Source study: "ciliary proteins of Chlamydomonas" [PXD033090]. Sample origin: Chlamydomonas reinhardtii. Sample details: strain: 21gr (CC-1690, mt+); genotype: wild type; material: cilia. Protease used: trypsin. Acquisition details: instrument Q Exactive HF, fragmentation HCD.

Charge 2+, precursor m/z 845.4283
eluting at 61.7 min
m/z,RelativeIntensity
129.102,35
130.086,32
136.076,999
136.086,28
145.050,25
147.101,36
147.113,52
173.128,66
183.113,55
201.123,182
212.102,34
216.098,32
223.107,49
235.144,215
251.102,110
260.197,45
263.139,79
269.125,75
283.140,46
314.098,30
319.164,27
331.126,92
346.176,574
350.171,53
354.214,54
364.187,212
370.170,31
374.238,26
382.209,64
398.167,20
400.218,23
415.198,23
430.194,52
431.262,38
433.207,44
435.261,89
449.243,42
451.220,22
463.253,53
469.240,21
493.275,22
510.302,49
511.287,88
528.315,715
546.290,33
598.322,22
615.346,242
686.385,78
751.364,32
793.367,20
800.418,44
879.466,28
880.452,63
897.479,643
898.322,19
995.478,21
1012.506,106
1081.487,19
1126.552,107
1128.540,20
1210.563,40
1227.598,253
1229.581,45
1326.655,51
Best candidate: LSYVTNDPNASPGNLK [99%]
Modified residues: none; Calculated mass: 1688.8370 Da; Mass error: +3.0 ppm; Intensity explained: 92%; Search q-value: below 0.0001; From protein: PPM-type phosphatase domain-containing protein (CHLRE_01g030200v5, A8HQG8); Protein positions: 93-108; Species: Chlamydomonas reinhardtii
Peaks accounted for: 129.102: y1-18, 130.086: y1-17, 136.076: immonium Y, 147.113: y1, 173.128: a2, 183.113: b2-18, 201.123: b2, 212.102: internal PN, 216.098: internal TN, 223.107: internal SY-28, 235.144: internal YV-28, 251.102: internal SY, 260.197: y2, 263.139: internal YV, 269.125: internal PGN, 283.140: internal PNA, 331.126: internal TND, 346.176: b3-18, 350.171: internal SYV, 364.187: b3, 370.170: internal PNAS, 374.238: y3, 382.209: internal PGNL, 398.167: internal DPNA, 430.194: internal VTND, 431.262: y4, 435.261: a4, 449.243: y9^2, 451.220: internal SYVT, 463.253: b4, 511.287: y5-17, 528.315: y5, 546.290: b5-18, 598.322: y6-17, 615.346: y6, 686.385: y7, 793.367: b7, 800.418: y8, 879.466: y9-18, 880.452: y9-17, 897.479: y9, 995.478: y10-17, 1012.506: y10, 1126.552: y11, 1210.563: y12-17, 1227.598: y12, 1326.655: y13